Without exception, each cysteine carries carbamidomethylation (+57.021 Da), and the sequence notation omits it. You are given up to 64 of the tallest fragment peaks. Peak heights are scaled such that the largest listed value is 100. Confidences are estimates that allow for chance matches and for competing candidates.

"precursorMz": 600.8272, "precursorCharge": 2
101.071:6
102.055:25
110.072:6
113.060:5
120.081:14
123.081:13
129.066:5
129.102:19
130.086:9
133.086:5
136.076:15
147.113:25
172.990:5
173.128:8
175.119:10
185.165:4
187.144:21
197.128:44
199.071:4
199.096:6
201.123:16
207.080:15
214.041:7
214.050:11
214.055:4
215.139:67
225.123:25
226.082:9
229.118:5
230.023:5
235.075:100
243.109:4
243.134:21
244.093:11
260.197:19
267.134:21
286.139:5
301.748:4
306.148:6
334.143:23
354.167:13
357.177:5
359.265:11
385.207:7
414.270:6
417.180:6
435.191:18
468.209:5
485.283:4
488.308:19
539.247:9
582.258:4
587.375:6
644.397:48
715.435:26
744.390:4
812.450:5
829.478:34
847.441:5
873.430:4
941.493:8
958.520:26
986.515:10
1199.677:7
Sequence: ELENAGVEVLK, very strong
Modifications: none
Formula: C52H89N13O19
Precursor mass error: +0.1 ppm
Share of listed intensity explained: 54%
Bond coverage: 9 of 10
From protein: Glutathione reductase, mitochondrial (GSR, P00390)
Species: Homo sapiens
Order taken from the database: E1-L2
Explained peaks: 147.113 y1 | 260.197 y2 | 359.265 y3 | 488.308 y4 | 587.375 y5 | 644.397 y6 | 715.435 y7 | 829.478 y8 | 958.520 y9 | 243.134 b2 | 129.102 y1-H2O | 130.086 y1-NH3 | 812.450 y8-NH3 | 941.493 y9-NH3 | 225.123 b2-H2O | 354.167 b3-H2O | 468.209 b4-H2O | 539.247 b5-H2O | 102.055 a1 | 215.139 a2 | 101.071 int(AG-CO) | 129.066 int(AG) | 201.123 int(VE-CO) | 226.082 int(EN-H2O) | 229.118 int(VE) | 243.109 int(NAG) | 244.093 int(EN) | 286.139 int(GVE) | 357.177 int(LEN) | 385.207 int(GVEV)

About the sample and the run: Sample from Homo sapiens. Recorded for this sample: strain: U2OS; material: cell lysate pull-down (bound fraction); extract: nanotrap immunoprecipitation. Digestion enzyme: trypsin. MS/MS acquired on Q Exactive HF. Charge deconvolution was applied to those fragments whose charge was readable.